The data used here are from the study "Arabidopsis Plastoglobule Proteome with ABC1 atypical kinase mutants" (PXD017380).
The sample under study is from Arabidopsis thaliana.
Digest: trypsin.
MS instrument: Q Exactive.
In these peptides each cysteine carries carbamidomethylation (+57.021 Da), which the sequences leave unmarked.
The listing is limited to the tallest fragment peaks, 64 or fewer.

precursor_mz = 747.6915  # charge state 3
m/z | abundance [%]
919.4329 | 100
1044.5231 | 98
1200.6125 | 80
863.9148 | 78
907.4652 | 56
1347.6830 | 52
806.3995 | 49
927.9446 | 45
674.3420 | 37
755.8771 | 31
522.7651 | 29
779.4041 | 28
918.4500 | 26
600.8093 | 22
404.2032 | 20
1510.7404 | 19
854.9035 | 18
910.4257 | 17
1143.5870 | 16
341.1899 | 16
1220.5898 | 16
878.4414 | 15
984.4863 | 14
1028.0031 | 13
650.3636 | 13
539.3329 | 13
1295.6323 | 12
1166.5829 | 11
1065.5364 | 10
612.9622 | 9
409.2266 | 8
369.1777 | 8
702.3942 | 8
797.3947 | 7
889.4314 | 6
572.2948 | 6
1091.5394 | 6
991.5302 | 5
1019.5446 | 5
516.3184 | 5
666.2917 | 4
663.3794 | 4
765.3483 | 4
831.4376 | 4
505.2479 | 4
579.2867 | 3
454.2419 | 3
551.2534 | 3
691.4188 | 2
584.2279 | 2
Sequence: ADSLQDTYFGVHQEQLYAR
Probability correct: 99%
Other candidates: none in contention
Modified residues: none; Precursor mass error: +1.3 ppm; Precursor neutral mass: 2240.053 Da
Matched peaks: y(15)-NH3++ 919.4329, y(8) 1044.5231, y(10) 1200.6125, y(14)++ 863.9148, y(7) 907.4652, y(11) 1347.6830, y(13)++ 806.3995, y(15)++ 927.9446, y(11)++ 674.3420, y(12)++ 755.8771, y(8)++ 522.7651, y(6) 779.4041, y(10)++ 600.8093, y(12) 1510.7404, y(14)-H2O++ 854.9035, y(9) 1143.5870, y(16)++ 984.4863, y(17)++ 1028.0031, y(5) 650.3636, b(4)-H2O 369.1777, y(13)-H2O++ 797.3947, y(9)++ 572.2948